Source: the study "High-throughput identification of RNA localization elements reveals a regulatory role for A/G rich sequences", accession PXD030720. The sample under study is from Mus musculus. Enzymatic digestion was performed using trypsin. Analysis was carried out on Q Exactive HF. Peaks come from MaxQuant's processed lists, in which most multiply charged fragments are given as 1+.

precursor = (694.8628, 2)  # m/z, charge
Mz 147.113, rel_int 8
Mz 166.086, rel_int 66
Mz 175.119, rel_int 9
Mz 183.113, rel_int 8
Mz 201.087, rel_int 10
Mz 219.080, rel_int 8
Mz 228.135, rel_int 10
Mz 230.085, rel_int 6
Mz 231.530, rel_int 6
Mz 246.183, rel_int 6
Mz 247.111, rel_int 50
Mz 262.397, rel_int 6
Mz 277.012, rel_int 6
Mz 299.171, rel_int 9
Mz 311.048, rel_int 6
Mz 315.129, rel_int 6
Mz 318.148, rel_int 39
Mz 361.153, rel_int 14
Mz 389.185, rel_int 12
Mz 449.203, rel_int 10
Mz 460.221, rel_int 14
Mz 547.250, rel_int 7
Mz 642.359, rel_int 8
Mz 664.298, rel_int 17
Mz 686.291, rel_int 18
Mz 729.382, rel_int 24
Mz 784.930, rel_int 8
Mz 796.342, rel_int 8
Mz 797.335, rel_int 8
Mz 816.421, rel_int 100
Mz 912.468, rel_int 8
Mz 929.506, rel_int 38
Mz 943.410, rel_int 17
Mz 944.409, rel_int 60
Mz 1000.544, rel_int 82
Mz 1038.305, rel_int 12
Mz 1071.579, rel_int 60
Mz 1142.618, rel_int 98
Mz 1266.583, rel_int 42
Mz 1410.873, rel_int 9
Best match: VM(ox)AAALSSPVEAAR
Posterior probability: 0.99
Modifications: oxidation on M2
Calculated mass: 1387.7130 Da
Mass error: -1.4 ppm
Matched intensity: 62%
Protein's organism: Mus musculus
Precursor neutral mass: 1387.711 Da
Fragment matches:
m/z 175.119: y1
m/z 183.113: b2-CH4SO
m/z 201.087: internal EA
m/z 219.080: internal M(ox)A
m/z 247.111: b2
m/z 318.148: b3
m/z 361.153: internal M(ox)AAA
m/z 389.185: b4
m/z 460.221: b5
m/z 642.359: y6
m/z 729.382: y7
m/z 816.421: y8
m/z 929.506: y9
m/z 1000.544: y10
m/z 1071.579: y11
m/z 1142.618: y12